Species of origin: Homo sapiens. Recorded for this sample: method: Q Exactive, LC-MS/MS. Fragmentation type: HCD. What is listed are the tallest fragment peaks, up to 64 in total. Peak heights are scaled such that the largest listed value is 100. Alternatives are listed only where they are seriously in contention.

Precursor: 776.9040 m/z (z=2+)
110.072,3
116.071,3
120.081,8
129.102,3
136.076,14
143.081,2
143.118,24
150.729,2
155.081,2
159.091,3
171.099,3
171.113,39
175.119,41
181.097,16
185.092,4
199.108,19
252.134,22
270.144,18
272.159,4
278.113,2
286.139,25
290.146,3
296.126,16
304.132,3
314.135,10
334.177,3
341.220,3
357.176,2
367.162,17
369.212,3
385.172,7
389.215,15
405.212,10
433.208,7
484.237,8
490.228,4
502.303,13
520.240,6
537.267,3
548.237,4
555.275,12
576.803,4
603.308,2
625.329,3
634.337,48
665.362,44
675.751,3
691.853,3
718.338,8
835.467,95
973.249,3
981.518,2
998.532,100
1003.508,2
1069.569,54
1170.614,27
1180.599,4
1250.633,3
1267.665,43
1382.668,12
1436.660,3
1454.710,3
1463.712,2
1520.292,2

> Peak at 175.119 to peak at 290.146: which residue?
Measured gap 115.027 versus residue mass 115.027: a match to aspartate (D).

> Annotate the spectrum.
175.119 = y1 +R, 290.146 = y2 +D, 389.215 = y3 +V, 502.303 = y4 +I, 665.362 = y5 +Y, 835.467 = y7 +GI, 998.532 = y8 +Y, 1069.569 = y9 +A, 1170.614 = y10 +T, 1267.665 = y11 +P, 634.337 = y11(2+), 691.853 = y12(2+) +D, 171.113 = b2 +VA, 286.139 = b3 +D, 484.237 = b5 +PT, 555.275 = b6 +A, 718.338 = b7 +Y, 576.803 = y10-18(2+), 1250.633 = y11-17, 625.329 = y11-18(2+), 537.267 = b6-18, 143.118 = a2, 181.097 = PT-18 internal, 199.108 = PT internal, 252.134 = PTA-18 internal, 270.144 = PTA internal, 296.126 = DPT-18 internal, 314.135 = DPT internal, 334.177 = YGI internal, 385.172 = ADPT internal, 405.212 = AYGI internal, 433.208 = PTAY internal, 490.228 = PTAYG internal, 136.076 = Imm-Y

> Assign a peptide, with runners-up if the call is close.
VADPTAYGIYIVDR (0.99)

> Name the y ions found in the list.
y1, y2, y3, y4, y5, y7, y8, y9, y10, y11 and y12.

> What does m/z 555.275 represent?
The peak at m/z 555.275 belongs to b6, i.e. the first 6 residues (VADPTA), charge 1+.